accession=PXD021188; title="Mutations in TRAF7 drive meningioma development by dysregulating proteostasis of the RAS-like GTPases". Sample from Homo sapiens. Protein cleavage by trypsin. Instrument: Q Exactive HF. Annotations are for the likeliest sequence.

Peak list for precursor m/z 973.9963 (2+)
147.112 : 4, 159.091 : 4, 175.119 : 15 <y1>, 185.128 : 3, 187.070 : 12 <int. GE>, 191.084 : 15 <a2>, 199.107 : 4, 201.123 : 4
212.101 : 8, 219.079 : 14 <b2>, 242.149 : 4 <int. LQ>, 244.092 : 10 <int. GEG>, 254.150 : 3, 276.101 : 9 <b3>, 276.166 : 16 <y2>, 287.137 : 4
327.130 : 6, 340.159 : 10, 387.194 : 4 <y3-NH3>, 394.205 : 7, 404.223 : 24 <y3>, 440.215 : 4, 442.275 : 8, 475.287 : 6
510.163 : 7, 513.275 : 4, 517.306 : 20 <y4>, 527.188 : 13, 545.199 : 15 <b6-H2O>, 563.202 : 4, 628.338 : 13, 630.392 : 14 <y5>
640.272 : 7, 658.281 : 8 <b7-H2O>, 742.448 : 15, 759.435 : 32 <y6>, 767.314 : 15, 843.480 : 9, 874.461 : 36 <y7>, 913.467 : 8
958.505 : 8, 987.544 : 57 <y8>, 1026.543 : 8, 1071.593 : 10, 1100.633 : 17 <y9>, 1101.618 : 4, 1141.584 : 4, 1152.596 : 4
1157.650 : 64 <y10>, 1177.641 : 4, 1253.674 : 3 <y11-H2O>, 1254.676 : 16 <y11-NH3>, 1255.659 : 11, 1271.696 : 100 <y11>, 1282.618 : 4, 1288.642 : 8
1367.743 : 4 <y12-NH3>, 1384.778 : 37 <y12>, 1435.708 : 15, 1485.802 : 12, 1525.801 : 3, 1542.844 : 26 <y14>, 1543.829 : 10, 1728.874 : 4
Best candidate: SMGEGTINGLLDELLQTR (prob. 0.99)
Molecular formula: C81H139N23O30S
Monoisotopic mass: 1945.9779 Da
Precursor error: +0.1 ppm
Bonds covered: 15 of 17
Order not shown by the fragments: S1-M2, G5-T6